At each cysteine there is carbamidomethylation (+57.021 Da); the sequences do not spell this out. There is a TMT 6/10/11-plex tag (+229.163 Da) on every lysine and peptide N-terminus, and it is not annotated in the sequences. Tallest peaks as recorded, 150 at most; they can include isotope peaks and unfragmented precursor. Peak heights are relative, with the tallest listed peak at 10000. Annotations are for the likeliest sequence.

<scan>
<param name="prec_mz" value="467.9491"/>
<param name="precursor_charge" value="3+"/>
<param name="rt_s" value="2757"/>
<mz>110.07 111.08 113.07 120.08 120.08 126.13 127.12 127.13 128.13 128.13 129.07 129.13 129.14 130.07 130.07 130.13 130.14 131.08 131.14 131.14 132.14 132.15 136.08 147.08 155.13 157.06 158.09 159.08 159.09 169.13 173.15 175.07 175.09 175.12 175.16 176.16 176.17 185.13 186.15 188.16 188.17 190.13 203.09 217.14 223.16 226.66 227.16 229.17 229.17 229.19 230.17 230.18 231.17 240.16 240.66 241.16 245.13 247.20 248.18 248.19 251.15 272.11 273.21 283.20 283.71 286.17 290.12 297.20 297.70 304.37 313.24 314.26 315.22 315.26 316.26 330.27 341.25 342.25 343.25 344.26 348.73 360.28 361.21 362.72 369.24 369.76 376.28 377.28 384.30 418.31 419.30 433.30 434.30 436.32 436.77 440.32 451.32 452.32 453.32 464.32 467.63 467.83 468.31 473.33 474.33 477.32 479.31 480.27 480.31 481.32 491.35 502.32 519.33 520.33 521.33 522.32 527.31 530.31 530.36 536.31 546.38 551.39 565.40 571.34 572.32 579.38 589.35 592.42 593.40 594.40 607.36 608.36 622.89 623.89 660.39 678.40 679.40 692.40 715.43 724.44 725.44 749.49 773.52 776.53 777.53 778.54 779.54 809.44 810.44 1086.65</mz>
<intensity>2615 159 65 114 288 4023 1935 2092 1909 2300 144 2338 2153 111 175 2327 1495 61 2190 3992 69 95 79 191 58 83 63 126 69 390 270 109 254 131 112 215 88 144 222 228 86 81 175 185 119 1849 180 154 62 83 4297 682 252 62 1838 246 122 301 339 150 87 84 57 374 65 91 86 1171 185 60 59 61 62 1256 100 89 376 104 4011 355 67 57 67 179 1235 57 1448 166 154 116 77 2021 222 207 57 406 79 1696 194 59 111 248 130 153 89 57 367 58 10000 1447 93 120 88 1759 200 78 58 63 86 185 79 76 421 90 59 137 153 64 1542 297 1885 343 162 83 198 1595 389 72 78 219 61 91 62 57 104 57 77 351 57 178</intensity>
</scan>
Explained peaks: 376.28 -> y1, 433.30 -> y2, 520.33 -> y3, 607.36 -> y4, 678.40 -> y5, 809.44 -> y6, 343.25 -> b1, 480.31 -> b2, 240.66 -> b2^2+, 593.40 -> b3, 297.20 -> b3^2+, 724.44 -> b4, 362.72 -> b4^2+, 502.32 -> y3-18, 589.35 -> y4-18, 660.39 -> y5-18, 315.26 -> a1, 452.32 -> a2, 565.40 -> a3, 131.08 -> AS-28 internal, 147.08 -> SS-28 internal, 157.06 -> SS-18 internal, 159.08 -> AS internal, 175.07 -> SS internal, 175.09 -> MA-28 internal, 203.09 -> MA internal, 217.14 -> LM-28 internal, 223.16 -> HL-28 internal, 245.13 -> LM internal, 251.15 -> HL internal, 272.11 -> MAS-18 internal, 290.12 -> MAS internal, 110.07 -> Imm-H, 230.17 -> intact tag, 126.13 -> reporter, 127.12 -> reporter, 127.13 -> reporter, 128.13 -> reporter, 128.13 -> reporter, 129.13 -> reporter, 129.14 -> reporter, 130.13 -> reporter, 130.14 -> reporter, 131.14 -> reporter, 131.14 -> reporter, 111.08 -> Imm-H iso1, 132.14 -> reporter iso1, 132.15 -> reporter iso1, 231.17 -> intact tag iso1, 241.16 -> b2^2+ iso1, 297.70 -> b3^2+ iso1, 316.26 -> a1 iso1, 344.26 -> b1 iso1, 377.28 -> y1 iso1, 434.30 -> y2 iso1, 453.32 -> a2 iso1, 481.32 -> b2 iso1, 521.33 -> y3 iso1, 594.40 -> b3 iso1, 608.36 -> y4 iso1, 679.40 -> y5 iso1, 725.44 -> b4 iso1, 810.44 -> y6 iso1
ID: LHLMASSGK
Posterior probability: 99%
PTMs: only the fixed ones
Elemental formula: C56[13C]8H110N14[15N]2O16S
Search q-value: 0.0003
Protein's organism: Homo sapiens
Neutral mass: 1400.825 Da

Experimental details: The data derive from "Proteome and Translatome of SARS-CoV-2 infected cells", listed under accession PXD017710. In terms of species, the sample is from Homo sapiens. Sample conditions: run type: fraction series; material: cells; fraction: 8. Protein digestion was performed with trypsin. The spectra come from Q Exactive HF, and fragmentation was by HCD.